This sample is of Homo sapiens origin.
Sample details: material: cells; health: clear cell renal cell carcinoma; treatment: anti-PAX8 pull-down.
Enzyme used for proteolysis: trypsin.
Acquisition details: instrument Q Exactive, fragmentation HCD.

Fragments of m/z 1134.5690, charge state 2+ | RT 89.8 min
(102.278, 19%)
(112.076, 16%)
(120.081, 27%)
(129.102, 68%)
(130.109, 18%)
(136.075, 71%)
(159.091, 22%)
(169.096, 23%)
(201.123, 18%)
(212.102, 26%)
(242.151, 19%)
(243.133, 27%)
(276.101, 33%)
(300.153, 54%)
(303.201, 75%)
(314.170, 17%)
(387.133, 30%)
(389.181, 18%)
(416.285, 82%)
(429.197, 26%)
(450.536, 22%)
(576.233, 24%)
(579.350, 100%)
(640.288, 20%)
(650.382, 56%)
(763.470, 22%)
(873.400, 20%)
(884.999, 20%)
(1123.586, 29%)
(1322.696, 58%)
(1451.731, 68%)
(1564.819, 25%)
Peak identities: y1-18 = 129.102; Y immonium = 136.075; internal-SL = 201.123; internal-QI = 242.151; internal-LE = 243.133; internal-M[Oxidation]Q = 276.101; b3 = 300.153; y2 = 303.201; internal-ELA = 314.170; internal-M[Oxidation]QI = 389.181; y3 = 416.285; b4 = 429.197; b5 = 576.233; y4 = 579.350; b6-64 = 640.288; y5 = 650.382; y6 = 763.470; y11 = 1322.696; y13 = 1564.819
Matches:
1. ADLEM[Oxidation]QIESLTEELAYLK[Formyl]K: 0.85
PTMs: oxidation on M5 and formylation on K18 | Chemical formula: C99H162N22O36S | Theoretical neutral mass: 2267.1243 Da | Error: -0.4 ppm | Backbone bonds with an ion: 10 of 18 | Protein: Keratin, type I cytoskeletal 10 (KRT10, P13645) | Measured neutral mass: 2267.123 Da | Stretches of unproven order: A1-L3, I7-E8, S9-E13, K18-K19